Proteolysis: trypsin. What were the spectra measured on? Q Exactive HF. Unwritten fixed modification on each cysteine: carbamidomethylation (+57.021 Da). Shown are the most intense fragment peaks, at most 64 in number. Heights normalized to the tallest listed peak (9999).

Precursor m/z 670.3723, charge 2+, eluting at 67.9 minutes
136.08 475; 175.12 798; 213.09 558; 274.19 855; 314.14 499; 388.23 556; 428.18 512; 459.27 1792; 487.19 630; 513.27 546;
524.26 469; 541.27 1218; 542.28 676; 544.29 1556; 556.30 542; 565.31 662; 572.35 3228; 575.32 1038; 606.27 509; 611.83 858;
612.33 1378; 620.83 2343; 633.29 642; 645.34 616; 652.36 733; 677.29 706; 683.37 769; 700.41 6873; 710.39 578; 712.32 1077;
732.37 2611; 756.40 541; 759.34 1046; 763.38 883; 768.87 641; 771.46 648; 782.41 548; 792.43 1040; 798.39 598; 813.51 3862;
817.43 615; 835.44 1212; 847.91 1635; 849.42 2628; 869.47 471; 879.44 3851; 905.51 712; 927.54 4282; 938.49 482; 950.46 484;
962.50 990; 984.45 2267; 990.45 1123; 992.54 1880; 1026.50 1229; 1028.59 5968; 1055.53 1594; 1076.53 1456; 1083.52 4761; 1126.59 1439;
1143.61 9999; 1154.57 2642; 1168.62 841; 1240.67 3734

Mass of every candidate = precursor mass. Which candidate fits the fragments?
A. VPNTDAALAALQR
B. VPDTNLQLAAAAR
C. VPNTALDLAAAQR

Answer B: VPDTNLQLAAAAR. Compare the matched b and y ions: 6 for A, 11 for B and 4 for C.

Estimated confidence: 0.99
Peak annotations: y11 = 1143.61, y7 = 700.41, y10 = 1028.59, y9 = 927.54, y8 = 813.51, y12 = 1240.67, y6 = 572.35, y12 2+ = 620.83, y5 = 459.27, y11-NH3 = 1126.59, y12-H2O 2+ = 611.83, y1 = 175.12, internal PD = 213.09, y4 = 388.23, internal PDT = 314.14